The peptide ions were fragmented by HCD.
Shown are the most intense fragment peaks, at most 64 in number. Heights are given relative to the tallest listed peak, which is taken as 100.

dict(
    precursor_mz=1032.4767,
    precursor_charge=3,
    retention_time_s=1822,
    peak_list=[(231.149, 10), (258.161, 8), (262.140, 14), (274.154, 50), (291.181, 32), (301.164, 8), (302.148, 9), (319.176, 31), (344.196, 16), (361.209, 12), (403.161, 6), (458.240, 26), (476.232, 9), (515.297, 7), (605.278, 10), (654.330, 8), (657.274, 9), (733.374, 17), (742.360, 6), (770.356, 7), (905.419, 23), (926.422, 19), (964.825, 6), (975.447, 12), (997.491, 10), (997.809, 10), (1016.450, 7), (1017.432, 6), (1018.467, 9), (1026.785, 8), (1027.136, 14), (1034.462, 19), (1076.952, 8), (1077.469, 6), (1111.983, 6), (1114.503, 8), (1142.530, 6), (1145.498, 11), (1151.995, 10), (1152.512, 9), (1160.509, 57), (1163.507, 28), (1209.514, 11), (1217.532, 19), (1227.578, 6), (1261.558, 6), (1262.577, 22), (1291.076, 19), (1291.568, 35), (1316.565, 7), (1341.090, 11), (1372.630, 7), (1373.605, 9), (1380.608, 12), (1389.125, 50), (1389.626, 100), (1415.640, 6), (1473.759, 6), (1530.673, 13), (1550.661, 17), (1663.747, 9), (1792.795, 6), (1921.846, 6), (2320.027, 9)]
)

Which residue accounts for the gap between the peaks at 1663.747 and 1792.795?
Taking the difference yields 129.048, in agreement with glutamate (E), residue mass 129.043.

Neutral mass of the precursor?
The neutral mass is 3094.408 Da, from (m/z − 1.00728) × 3.

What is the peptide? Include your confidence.
[Carbamyl]-KFPVFNPATEEELC[Carbamidomethyl]QVEEGDKEDVDK
How sure: 99%

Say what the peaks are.
262.140 [y2]; 291.181 [a2]; 301.164 [b2-18]; 302.148 [b2-17]; 319.176 [b2]; 344.196 [internal-FPV]; 361.209 [y3]; 458.240 [internal-PVFN]; 476.232 [y4]; 515.297 [b4]; 605.278 [y5]; 657.274 [internal-PATEEE]; 733.374 [y6]; 905.419 [y8]; 926.422 [y24^3]; 975.447 [y25^3]; 1016.450 [y9-18]; 1017.432 [y9-17]; 1034.462 [y9]; 1111.983 [y19^2]; 1145.498 [y10-18]; 1151.995 [y20-17^2]; 1160.509 [y20^2]; 1163.507 [y10]; 1217.532 [y21^2]; 1262.577 [y11]; 1291.076 [y22^2]; 1291.568 [y22^2 13C]; 1372.630 [y12-18]; 1373.605 [y12-17]; 1380.608 [y24-17^2]; 1389.125 [y24^2]; 1389.626 [y24^2 13C]; 1415.640 [b12-17]; 1550.661 [y13]; 1663.747 [y14]; 1792.795 [y15]; 1921.846 [y16]; 2320.027 [y20]